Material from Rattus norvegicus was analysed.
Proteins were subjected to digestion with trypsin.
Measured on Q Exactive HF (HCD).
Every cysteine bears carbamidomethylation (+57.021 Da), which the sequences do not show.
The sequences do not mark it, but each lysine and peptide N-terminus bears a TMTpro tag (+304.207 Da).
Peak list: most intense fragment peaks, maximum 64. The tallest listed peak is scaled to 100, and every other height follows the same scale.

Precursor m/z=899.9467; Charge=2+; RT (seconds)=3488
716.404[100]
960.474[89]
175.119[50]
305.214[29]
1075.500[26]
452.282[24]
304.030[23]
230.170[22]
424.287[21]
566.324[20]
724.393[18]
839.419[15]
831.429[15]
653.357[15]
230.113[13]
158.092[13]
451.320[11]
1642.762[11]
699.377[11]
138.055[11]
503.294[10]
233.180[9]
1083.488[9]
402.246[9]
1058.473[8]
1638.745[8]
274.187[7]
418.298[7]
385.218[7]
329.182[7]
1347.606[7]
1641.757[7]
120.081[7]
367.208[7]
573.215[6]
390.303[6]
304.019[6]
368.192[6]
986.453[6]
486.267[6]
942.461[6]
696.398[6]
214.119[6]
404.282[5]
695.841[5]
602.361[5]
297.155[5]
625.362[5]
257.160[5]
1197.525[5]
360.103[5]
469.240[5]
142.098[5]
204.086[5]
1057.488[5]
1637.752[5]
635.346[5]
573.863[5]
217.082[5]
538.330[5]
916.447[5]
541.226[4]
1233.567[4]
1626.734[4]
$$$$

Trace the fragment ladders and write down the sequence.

The precursor m/z of 899.9467 at charge 2+ translates to a neutral mass of 1797.879 Da.

y series from the C-terminal end, starting value H2O + H+ (19.018):
y1 175.119: +156.101 = R
y2 274.187: +99.068 = V
y3 402.246: +128.059 = Q
y4 503.294: +101.048 = T
y5 602.361: +99.067 = V
y6 716.404: +114.043 = N
y7 831.429: +115.025 = D
y8 960.474: +129.045 = E
y9 1075.500: +115.026 = a gap consistent with D
y11 1233.567: +158.067 = a gap that may be A + S, or G + T (this step gives no order)
y12 1347.606: +114.039 = N
Whole peptide (MH+) minus the last y ion: 451.28 = F with the terminal +304.21

From a start of one proton (1.007), the b ions read from the N-terminal end:
b1 452.282: +451.275 = F with the terminal +304.21
b2 566.324: +114.042 = N
b3 653.357: +87.033 = S
b4 724.393: +71.036 = A
b5 839.419: +115.026 = a gap consistent with D
b7 1083.488: +244.069 = a gap that may be D + E, or M(+15.99) + P (this step gives no order)
b8 1197.525: +114.037 = N

Result: FNSA<gap 115.026>EDNVTQVR, incomplete where a mass is shown.

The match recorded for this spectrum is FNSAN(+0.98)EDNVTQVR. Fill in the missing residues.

Gap 115.026 -> N(+0.98) (115.027)
Calculated mass 1797.882 Da; observed 1797.879 Da.

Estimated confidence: near certain
Interpreted peaks: 120.08 immonium F, 158.09 y1-NH3, 175.12 y1, 214.12 int NV, 230.11 int TQ, 257.16 y2-NH3, 274.19 y2, 305.21 intact tag, 329.18 int VTQ, 360.10 int N(+0.98)ED, 385.22 y3-NH3, 402.25 y3, 424.29 a1, 452.28 b1, 486.27 y4-NH3, 503.29 y4, 538.33 a2, 566.32 b2, 602.36 y5, 625.36 a3, 635.35 b3-H2O, 653.36 b3, 696.40 a4, 699.38 y6-NH3, 716.40 y6, 724.39 b4, 831.43 y7, 839.42 b5, 942.46 y8-H2O, 960.47 y8, 1057.49 y9-H2O, 1058.47 y9-NH3, 1075.50 y9, 1083.49 b7, 1197.53 b8, 1233.57 y11, 1347.61 y12